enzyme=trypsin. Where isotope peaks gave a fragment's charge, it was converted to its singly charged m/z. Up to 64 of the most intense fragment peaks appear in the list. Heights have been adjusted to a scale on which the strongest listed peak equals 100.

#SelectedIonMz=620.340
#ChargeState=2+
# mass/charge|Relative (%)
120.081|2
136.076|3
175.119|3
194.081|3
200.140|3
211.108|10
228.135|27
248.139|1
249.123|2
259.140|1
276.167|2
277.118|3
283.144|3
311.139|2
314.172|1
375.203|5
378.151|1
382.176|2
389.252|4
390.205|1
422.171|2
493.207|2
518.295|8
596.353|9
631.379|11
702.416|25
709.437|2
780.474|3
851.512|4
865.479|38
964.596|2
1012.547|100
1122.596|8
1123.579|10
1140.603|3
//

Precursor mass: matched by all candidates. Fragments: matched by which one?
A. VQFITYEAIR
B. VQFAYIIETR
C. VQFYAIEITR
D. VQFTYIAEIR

Answer: C, VQFYAIEITR.

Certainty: 99%
Peak labels: 1012.547: y8; 865.479: y7; 228.135: b2; 702.416: y6; 631.379: y5; 1123.579: y9-17; 211.108: b2-17; 518.295: y4; 1122.596: y9-18; 375.203: b3; 389.252: y3; 175.119: y1; 283.144: int(FY-28); 136.076: imm Y; 1140.603: y9; 200.140: a2; 382.176: int(FYA); 120.081: imm F; 311.139: int(FY); 276.167: y2; 314.172: int(AIE); 259.140: y2-17